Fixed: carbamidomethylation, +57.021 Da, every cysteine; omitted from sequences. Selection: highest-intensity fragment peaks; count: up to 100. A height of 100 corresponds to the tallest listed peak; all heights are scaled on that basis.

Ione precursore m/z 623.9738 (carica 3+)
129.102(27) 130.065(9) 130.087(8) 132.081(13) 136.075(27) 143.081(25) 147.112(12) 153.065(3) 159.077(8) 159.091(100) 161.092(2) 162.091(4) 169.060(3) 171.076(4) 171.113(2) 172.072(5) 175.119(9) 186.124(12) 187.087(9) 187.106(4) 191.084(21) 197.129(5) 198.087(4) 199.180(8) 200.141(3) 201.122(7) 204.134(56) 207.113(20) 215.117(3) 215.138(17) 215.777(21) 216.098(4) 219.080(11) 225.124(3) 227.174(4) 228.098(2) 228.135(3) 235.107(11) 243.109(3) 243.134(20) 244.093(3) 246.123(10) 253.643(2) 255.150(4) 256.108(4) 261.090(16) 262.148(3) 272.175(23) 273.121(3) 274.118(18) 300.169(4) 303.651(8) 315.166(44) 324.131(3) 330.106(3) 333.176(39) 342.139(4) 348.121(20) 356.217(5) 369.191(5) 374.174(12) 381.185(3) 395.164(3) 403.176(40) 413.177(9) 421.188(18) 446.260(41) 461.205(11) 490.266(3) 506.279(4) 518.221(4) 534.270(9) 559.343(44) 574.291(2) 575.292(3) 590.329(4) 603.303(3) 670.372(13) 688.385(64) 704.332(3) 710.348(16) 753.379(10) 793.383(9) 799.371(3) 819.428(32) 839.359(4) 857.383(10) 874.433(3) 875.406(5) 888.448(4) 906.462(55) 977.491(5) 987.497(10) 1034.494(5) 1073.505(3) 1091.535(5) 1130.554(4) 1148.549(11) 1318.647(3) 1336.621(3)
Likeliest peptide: FSWISTGGGASMELLEGK (prob. 99%)
Chemical formula: C83H128N20O27S | Mass error: +0.9 ppm | Explained intensity: 76% | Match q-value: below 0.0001 | Source protein: Phosphoglycerate kinase (pgk, Q8DVV2) | Position in protein: 370-387 | Protein's organism: Streptococcus mutans | Order not fixed by the main ion series: F1-S2, S5-T6
Annotated peaks: 129.102 = y1-H2O, 130.087 = y1-NH3, 147.112 = y1, 159.077 = internal TG, 159.091 = imm. W, 172.072 = internal GGG, 186.124 = y2-H2O, 187.106 = y2-NH3, 191.084 = internal SM-CO, 198.087 = internal TGG-H2O, 199.180 = internal LL-CO, 201.122 = internal IS, 204.134 = y2, 207.113 = a2, 215.117 = y4-NH3²⁺, 215.138 = internal EL-CO, 216.098 = internal TGG, 219.080 = internal SM, 225.124 = internal EL-H2O, 227.174 = internal LL, 235.107 = b2, 243.109 = internal GGGA, 243.134 = internal EL, 246.123 = internal SW-CO, 256.108 = internal SW-H2O, 261.090 = internal ME, 272.175 = internal WI-CO, 273.121 = internal TGGG, 274.118 = internal SW, 300.169 = internal WI, 315.166 = y3-H2O, 333.176 = y3, 348.121 = internal SME, 356.217 = internal ELL, 374.174 = internal MEL, 403.176 = b3-H2O, 421.188 = b3, 446.260 = y4, 461.205 = internal SMEL, 534.270 = b4, 559.343 = y5, 670.372 = y6-H2O, 688.385 = y6, 704.332 = b6-H2O, 819.428 = y7, 875.406 = b9-H2O, 888.448 = y8-H2O, 906.462 = y8, 977.491 = y9, 1091.535 = y11, 1130.554 = y12-H2O, 1148.549 = y12

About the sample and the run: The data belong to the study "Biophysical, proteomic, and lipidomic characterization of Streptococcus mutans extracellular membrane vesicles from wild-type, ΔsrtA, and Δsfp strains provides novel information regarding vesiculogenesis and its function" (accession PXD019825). The sample analysed here came from Streptococcus mutans serotype C. Experimental condition: material: cytoplasmic membrane; medium: Terleckyj defined medium; genotype: srtA deletion. The protein sample was treated with trypsin for digestion. Instrument = Q Exactive HF.